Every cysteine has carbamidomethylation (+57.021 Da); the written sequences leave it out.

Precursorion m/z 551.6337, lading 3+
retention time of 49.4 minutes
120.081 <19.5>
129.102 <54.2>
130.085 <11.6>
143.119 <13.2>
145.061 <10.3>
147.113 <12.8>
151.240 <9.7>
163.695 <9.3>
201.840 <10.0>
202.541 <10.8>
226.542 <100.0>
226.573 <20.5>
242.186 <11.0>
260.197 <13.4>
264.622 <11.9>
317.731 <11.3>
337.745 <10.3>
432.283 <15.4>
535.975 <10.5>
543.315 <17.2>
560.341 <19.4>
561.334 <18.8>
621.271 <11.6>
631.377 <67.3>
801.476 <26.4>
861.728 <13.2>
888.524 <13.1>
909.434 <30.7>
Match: IKFDSSSSGLAQATLK
Assignment confidence: 0.99
Mods: none
Molecular formula: C72H121N19O25
Calculated mass: 1651.8781 Da
Share of listed intensity explained: 55%
Backbone bonds with an ion: 9 of 15
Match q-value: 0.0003
Measured neutral mass: 1651.879 Da
Fragment assignments: 120.08 Imm-F, 129.10 y1-H2O, 130.09 y1-NH3, 145.06 int(SG), 147.11 y1, 242.19 b2, 260.20 y2, 432.28 y4, 543.32 y5-NH3, 560.34 y5, 631.38 y6, 801.48 y8, 888.52 y9, 909.43 b9

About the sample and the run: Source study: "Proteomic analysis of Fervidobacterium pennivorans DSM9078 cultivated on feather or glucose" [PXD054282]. Material from Fervidobacterium pennivorans DSM 9078 was analysed. Experimental condition: strain: DSM 9078; genome: CP003260. Protease used: trypsin. Measurements were performed with Orbitrap Exploris 480 as the instrument.